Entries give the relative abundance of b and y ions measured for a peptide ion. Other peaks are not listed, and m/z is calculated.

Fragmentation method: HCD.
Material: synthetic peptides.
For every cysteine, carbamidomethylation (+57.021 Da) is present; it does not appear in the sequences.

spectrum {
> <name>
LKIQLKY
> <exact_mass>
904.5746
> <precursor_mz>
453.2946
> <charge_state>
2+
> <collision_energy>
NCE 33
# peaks
182.081 = 550 y1
242.186 = 1000 b2
310.176 = 610 y2
362.758 = 20 b6^2
396.753 = 430 y6^2
423.260 = 390 y3
483.329 = 290 b4
551.319 = 190 y4
596.413 = 90 b5
664.403 = 820 y5
724.508 = 70 b6
792.498 = 290 y6
}

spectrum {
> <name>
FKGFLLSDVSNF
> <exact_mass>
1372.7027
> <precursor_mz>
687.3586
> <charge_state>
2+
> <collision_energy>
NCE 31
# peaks
166.086 = 780 y1
276.171 = 280 b2
280.129 = 670 y2
333.192 = 80 b3
353.718 = 60 b6^2
367.161 = 300 y3
454.747 = 330 b8^2
466.230 = 70 y4
480.261 = 180 b4
547.798 = 70 b10^2
593.345 = 540 b5
706.429 = 710 b6
781.373 = 60 y7
793.461 = 250 b7
908.488 = 1000 b8
1007.556 = 520 b9
1094.588 = 380 b10
1208.631 = 190 b11
}

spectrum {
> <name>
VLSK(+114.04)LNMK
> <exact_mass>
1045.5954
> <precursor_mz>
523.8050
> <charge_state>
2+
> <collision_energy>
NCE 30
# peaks
147.113 = 80 y1
213.160 = 200 b2
278.153 = 40 y2
300.192 = 20 b3
374.213 = 20 y5^2
392.196 = 80 y3
417.729 = 100 y6^2
474.271 = 180 y7^2
505.280 = 120 y4
655.414 = 20 b5
747.418 = 100 y5
769.457 = 10 b6
834.450 = 1000 y6
900.497 = 20 b7
947.534 = 190 y7
}

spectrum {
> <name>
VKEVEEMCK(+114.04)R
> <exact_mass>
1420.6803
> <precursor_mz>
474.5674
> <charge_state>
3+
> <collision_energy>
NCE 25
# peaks
175.119 = 130 y1
228.171 = 190 b2
289.147 = 130 y3^2
293.166 = 70 b5^2
354.668 = 260 y4^2
357.213 = 110 b3
357.687 = 130 b6^2
417.257 = 280 y2
419.189 = 90 y5^2
423.207 = 70 b7^2
483.710 = 90 y6^2
533.244 = 160 y7^2
577.287 = 1000 y3
585.324 = 180 b5
597.766 = 470 y8^2
661.813 = 600 y9^2
708.328 = 420 y4
714.367 = 520 b6
837.371 = 150 y5
845.407 = 120 b7
966.413 = 100 y6
}

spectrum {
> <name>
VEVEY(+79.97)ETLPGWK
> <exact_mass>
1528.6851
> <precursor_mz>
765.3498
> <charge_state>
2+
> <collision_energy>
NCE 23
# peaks
147.113 = 130 y1
229.118 = 650 b2
328.187 = 260 b3
390.214 = 30 y3
457.229 = 110 b4
487.266 = 1000 y4
600.350 = 140 y5
601.760 = 220 y9^2
651.294 = 960 y10^2
700.259 = 110 b5
701.398 = 120 y6
715.816 = 120 y11^2
830.441 = 200 y7
930.349 = 60 b7
1043.433 = 130 b8
1073.470 = 270 y8
1202.513 = 390 y9
1301.581 = 350 y10
}

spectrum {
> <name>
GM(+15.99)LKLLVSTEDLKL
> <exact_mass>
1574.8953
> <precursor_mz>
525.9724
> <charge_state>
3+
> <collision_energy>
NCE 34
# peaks
132.102 = 200 y1
205.064 = 250 b2
260.197 = 500 y2
280.167 = 20 b5^2
318.148 = 210 b3
336.709 = 50 b6^2
359.703 = 60 y6^2
373.281 = 280 y3
403.219 = 30 y7^2
429.760 = 20 b8^2
446.243 = 130 b4
488.308 = 230 y4
559.327 = 580 b5
617.350 = 310 y5
629.884 = 20 y11^2
672.411 = 1000 b6
718.398 = 220 y6
771.480 = 200 b7
805.430 = 530 y7
858.512 = 40 b8
904.499 = 70 y8
1017.583 = 20 y9
1130.667 = 20 y10
1203.629 = 20 b11
}

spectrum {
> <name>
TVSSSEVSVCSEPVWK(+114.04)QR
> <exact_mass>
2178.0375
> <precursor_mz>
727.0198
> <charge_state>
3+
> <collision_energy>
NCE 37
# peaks
175.119 = 190 y1
201.123 = 410 b2
288.155 = 70 b3
303.178 = 130 y2
375.187 = 30 b4
462.219 = 40 b5
464.262 = 40 y6^2
545.315 = 240 y3
591.262 = 20 b6
731.395 = 470 y4
830.463 = 140 y5
927.516 = 1000 y6
1056.558 = 120 y7
1143.591 = 210 y8
1303.621 = 300 y9
1402.690 = 80 y10
1489.722 = 150 y11
}

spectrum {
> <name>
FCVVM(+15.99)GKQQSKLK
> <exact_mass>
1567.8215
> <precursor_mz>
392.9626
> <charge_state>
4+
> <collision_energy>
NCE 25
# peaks
147.113 = 90 y1
260.197 = 80 y2
308.106 = 240 b2
355.202 = 30 y9^3
366.224 = 10 y6^2
388.225 = 310 y10^3
388.292 = 20 y3
407.175 = 110 b3
421.248 = 280 y11^3
430.272 = 30 y7^2
458.782 = 310 y8^2
474.592 = 620 y12^3
475.324 = 70 y4
506.243 = 70 b4
532.300 = 970 y9^2
581.834 = 1000 y10^2
603.382 = 50 y5
631.368 = 100 y11^2
731.441 = 50 y6
916.557 = 60 y8
}

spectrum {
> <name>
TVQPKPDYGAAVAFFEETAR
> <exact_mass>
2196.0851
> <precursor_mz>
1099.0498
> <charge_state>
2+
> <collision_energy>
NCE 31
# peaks
175.119 = 80 y1
201.123 = 170 b2
246.156 = 20 y2
329.182 = 130 b3
347.204 = 70 y3
426.235 = 30 b4
476.246 = 70 y4
605.289 = 40 y5
651.382 = 20 b6
752.357 = 70 y6
766.409 = 60 b7
822.389 = 200 y15^2
886.436 = 110 y16^2
899.426 = 140 y7
929.473 = 10 b8
934.963 = 430 y17^2
970.463 = 230 y8
976.475 = 20 b18^2
998.992 = 20 y18^2
1069.531 = 110 y9
1140.568 = 130 y10
1211.605 = 80 y11
1227.637 = 20 b12
1268.627 = 230 y12
1431.690 = 250 y13
1546.717 = 60 y14
1643.770 = 1000 y15
1771.865 = 50 y16
1868.918 = 200 y17
}

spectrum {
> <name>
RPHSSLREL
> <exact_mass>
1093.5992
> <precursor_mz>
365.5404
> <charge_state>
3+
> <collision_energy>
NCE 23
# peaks
132.102 = 20 y1
196.114 = 200 b3^2
239.630 = 90 b4^2
254.161 = 1000 b2
283.146 = 20 b5^2
309.184 = 10 y5^2
352.701 = 50 y6^2
391.220 = 190 b3
417.246 = 70 y3
421.230 = 910 y7^2
469.756 = 10 y8^2
482.260 = 30 b8^2
530.330 = 200 y4
617.362 = 350 y5
704.394 = 480 y6
}

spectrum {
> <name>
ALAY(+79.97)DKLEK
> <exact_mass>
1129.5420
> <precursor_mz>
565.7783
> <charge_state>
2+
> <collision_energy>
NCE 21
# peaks
147.113 = 70 y1
185.128 = 390 b2
256.166 = 90 b3
276.155 = 40 y2
389.239 = 30 y3
438.199 = 20 y6^2
473.718 = 640 y7^2
499.195 = 60 b4
517.334 = 60 y4
530.260 = 300 y8^2
614.222 = 50 b5
632.361 = 100 y5
742.317 = 30 b6
855.401 = 40 b7
875.391 = 230 y6
946.428 = 1000 y7
984.444 = 100 b8
1059.512 = 10 y8
}

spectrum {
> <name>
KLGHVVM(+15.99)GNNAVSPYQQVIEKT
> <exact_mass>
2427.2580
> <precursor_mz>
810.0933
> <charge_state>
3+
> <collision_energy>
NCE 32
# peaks
120.066 = 60 y1
248.160 = 220 y2
377.203 = 110 y3
391.223 = 40 b7^2
436.267 = 80 b4
476.755 = 70 b9^2
490.287 = 130 y4
533.777 = 600 b10^2
535.335 = 130 b5
553.298 = 240 y9^2
569.295 = 1000 b11^2
589.356 = 80 y5
596.814 = 160 y10^2
618.830 = 120 b12^2
634.404 = 170 b6
662.346 = 70 b13^2
717.414 = 90 y6
781.439 = 70 b7
845.473 = 90 y7
952.503 = 40 b9
1008.536 = 60 y8
1105.589 = 310 y9
1137.583 = 110 b11
1192.621 = 340 y10
1236.652 = 70 b12
1291.689 = 60 y11
1323.684 = 40 b13
}

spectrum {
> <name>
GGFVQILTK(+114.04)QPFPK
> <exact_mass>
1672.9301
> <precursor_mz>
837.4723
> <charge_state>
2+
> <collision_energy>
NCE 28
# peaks
147.113 = 20 y1
244.166 = 440 y2
262.119 = 440 b3
361.187 = 300 b4
391.234 = 40 y3
480.269 = 10 y7^2
488.287 = 420 y4
489.246 = 210 b5
593.353 = 20 y9^2
602.330 = 290 b6
616.345 = 150 y5
657.382 = 90 y10^2
706.917 = 80 y11^2
715.414 = 130 b7
780.451 = 130 y12^2
808.962 = 20 y13^2
816.461 = 70 b8
858.483 = 270 y6
959.531 = 660 y7
1058.599 = 70 b9
1072.615 = 1000 y8
1185.699 = 580 y9
1313.758 = 350 y10
1412.826 = 30 y11
1430.779 = 70 b12
}

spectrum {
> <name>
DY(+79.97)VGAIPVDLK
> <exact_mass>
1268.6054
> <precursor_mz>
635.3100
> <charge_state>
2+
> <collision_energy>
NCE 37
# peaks
147.113 = 80 y1
260.197 = 200 y2
359.064 = 950 b2
375.224 = 210 y3
458.132 = 90 b3
474.292 = 30 y4
515.154 = 90 b4
571.345 = 1000 y5
586.191 = 60 b5
684.429 = 110 y6
755.466 = 40 y7
812.488 = 290 y8
911.556 = 110 y9
}